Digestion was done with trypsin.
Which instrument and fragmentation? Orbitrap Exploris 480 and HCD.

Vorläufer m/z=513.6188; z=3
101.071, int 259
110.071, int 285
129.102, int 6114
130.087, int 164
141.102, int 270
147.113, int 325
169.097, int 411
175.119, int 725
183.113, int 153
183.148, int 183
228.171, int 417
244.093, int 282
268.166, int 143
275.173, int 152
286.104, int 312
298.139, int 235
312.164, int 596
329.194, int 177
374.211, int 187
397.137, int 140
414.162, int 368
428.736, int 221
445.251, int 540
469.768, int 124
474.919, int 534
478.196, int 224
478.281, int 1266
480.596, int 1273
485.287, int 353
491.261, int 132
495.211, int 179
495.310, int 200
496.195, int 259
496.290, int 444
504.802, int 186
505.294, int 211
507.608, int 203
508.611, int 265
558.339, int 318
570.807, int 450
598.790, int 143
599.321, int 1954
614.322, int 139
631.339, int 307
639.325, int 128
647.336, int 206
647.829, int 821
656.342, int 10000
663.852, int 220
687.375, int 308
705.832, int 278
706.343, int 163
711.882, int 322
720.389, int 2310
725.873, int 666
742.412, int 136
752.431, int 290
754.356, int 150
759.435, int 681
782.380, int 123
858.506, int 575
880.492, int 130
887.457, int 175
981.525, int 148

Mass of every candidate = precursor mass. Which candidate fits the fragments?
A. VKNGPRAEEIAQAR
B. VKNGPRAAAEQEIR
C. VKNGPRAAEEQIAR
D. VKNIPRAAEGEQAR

The answer is VKNGPRAEEIAQAR, option A. Compare the matched b and y ions: 14 for A, 8 for B, 8 for C and 6 for D.

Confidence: 0.99
Assigned peaks:
101.071  immonium Q
175.119  y1
228.171  b2
374.211  y3
445.251  y4
478.281  b5-H2O
480.596  y13+++
491.261  b9++
496.290  b5
507.608  precursor-H2O+++
558.339  y5
570.807  y10++
599.321  y11++
647.336  y12-H2O++
647.829  y12-NH3++
656.342  y12++
687.375  y6
711.882  y13-NH3++
720.389  y13++
887.457  y8
981.525  b9